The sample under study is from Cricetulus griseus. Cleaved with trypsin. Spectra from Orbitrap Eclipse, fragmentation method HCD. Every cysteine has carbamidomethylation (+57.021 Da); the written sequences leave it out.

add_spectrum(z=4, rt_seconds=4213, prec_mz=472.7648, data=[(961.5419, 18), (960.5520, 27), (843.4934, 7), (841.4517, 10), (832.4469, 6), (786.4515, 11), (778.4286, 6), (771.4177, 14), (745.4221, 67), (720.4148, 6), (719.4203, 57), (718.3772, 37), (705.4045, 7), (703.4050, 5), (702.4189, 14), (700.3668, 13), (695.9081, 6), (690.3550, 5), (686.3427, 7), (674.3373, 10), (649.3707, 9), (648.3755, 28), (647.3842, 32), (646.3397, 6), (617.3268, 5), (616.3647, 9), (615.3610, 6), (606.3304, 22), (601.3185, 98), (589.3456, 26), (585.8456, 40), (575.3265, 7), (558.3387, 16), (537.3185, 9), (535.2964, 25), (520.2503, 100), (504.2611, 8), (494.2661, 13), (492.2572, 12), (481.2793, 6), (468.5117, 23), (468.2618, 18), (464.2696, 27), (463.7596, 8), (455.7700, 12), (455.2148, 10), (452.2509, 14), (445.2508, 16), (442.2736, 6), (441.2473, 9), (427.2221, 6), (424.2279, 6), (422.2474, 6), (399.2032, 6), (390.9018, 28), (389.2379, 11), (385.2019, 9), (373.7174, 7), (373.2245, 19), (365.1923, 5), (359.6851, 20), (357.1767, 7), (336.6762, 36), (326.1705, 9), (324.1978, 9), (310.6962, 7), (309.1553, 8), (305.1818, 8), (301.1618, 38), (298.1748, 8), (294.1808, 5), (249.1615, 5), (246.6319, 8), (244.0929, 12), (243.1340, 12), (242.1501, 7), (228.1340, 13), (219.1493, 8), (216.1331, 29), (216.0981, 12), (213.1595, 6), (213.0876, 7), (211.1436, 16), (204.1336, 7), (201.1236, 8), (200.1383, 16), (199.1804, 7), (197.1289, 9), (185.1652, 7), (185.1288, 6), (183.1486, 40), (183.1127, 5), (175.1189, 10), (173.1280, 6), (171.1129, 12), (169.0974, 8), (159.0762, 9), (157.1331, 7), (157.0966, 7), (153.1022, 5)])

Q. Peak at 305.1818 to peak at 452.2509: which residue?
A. The separation is 147.0691, consistent with phenylalanine (F) at residue mass 147.0684.

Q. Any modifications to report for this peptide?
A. No, none to report.

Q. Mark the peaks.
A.
204.1336,y2+
294.1808,int(PPV)
298.1748,int(PIS)
305.1818,y3+
309.1553,b5++
359.6851,b6++
390.9018,y11+++
399.2032,b7-H2O++
441.2473,int(PPVF)
452.2509,y4+
468.2618,prec-H2O++++
468.5117,prec-NH3++++
492.2572,a4+
520.2503,b4+
537.3185,y10++
585.8456,y11++
648.3755,y6+
745.4221,y7+
960.5520,y9+

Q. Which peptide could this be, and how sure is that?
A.
  DRTFPTPISKPPVFTGK - almost certain
Another precursor seems to contribute: NELFLPGR, charge 2, m/z 473.26; its peaks: y1+ 175.1189, b2+ 244.0929, b3+ 357.1767, y4+ 442.2736, y5+ 589.3456, b5+ 617.3268